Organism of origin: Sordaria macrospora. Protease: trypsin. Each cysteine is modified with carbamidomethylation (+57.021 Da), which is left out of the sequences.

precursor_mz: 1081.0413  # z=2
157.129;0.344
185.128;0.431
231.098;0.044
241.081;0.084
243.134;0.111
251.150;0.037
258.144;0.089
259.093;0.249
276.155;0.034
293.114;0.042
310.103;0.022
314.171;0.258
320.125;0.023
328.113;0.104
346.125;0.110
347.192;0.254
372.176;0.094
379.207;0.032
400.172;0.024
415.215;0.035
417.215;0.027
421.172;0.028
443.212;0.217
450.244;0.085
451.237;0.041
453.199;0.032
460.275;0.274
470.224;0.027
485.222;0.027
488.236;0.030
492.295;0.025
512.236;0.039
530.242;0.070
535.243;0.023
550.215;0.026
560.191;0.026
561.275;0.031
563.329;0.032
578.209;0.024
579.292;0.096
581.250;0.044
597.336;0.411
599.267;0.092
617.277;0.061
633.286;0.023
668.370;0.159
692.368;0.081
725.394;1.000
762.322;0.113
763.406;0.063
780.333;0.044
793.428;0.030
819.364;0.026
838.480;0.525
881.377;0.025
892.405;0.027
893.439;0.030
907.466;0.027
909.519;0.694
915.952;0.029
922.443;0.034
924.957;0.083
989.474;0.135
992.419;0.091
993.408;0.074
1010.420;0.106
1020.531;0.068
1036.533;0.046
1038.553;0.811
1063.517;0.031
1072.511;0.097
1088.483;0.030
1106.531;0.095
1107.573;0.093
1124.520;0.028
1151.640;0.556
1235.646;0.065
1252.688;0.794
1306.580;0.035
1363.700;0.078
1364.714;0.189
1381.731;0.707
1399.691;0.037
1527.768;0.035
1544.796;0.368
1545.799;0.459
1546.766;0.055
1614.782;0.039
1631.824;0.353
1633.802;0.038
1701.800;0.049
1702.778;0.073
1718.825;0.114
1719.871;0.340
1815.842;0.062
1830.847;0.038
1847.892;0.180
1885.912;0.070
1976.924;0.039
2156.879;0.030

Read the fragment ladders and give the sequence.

Precursor record: m/z 1081.0413 | charge 2+ | neutral mass 2160.068 Da.

Series: y; read from: C-terminus; start: water plus a proton (19.018):
y2 276.155: +257.137 = a gap consistent with E + K, or R + T
y3 347.192: +71.037 = A
y4 460.275: +113.083 = L/I
y5 597.336: +137.061 = H
y6 668.370: +71.034 = A
y7 725.394: +57.024 = G
y8 838.480: +113.086 = L/I
y9 909.519: +71.039 = A
y10 1038.553: +129.034 = E
y11 1151.640: +113.087 = L/I
y12 1252.688: +101.048 = T
y13 1381.731: +129.043 = E
y14 1544.796: +163.065 = Y
y15 1631.824: +87.028 = S
y17 1847.892: +216.068 = a gap consistent with D + T, or E + S
y18 1976.924: +129.032 = E
Interval from the last y ion to the full peptide (MH+): 184.15 = residues not identified by this step

b ions, from the N-terminus, starting at a proton (1.007):
b2 185.128: +184.121 = a gap consistent with A + L/I
b3 314.171: +129.043 = E
b4 443.212: +129.041 = E
b5 530.242: +87.030 = S
b6 617.277: +87.035 = S
b7 780.333: +163.056 = Y
b9 1010.420: +230.087 = a gap consistent with E + T
b(n) 1701.800: +691.380 = residues not identified by this step
b(n) 1885.912: +184.112 = a gap consistent with A + L/I
Last b ion to whole peptide (MH+, less water): 257.15 = a gap consistent with E + K, or R + T

That gives (184.121 Da)EESSYETLEALGAHLA(257.137 Da); these steps do not settle the rest. Any L could be I.

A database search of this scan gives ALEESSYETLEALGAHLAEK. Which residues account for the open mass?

184.121 = AL (calculated 184.121)
257.137 = EK (calculated 257.138)
Peptide mass: 2160.059 Da (calculated).

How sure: secure, 99%
Fragment matches: 276.155 y2, 347.192 y3, 460.275 y4, 597.336 y5, 668.370 y6, 725.394 y7, 838.480 y8, 909.519 y9, 1038.553 y10, 1151.640 y11, 1252.688 y12, 1381.731 y13, 1544.796 y14, 1631.824 y15, 1847.892 y17, 1976.924 y18, 185.128 b2, 314.171 b3, 443.212 b4, 530.242 b5, 617.277 b6, 780.333 b7, 1010.420 b9, 1701.800 b16, 1885.912 b18, 258.144 y2-18, 1020.531 y10-18, 1235.646 y12-17, 1363.700 y13-18, 1364.714 y13-17, 1527.768 y14-17, 1614.782 y15-17, 1830.847 y17-17, 915.952 y17-17(2+), 512.236 b5-18, 599.267 b6-18, 762.322 b7-18, 992.419 b9-18, 415.215 a4, 1072.511 prec-17(2+), 231.098 int. ET, 241.081 int. EE-18, 243.134 int. LE, 251.150 int. HL, 259.093 int. EE, 293.114 int. YE, 328.113 int. EES-18, 346.125 int. EES, 372.176 int. LEE, 379.207 int. LGAH, 1545.799 y14+i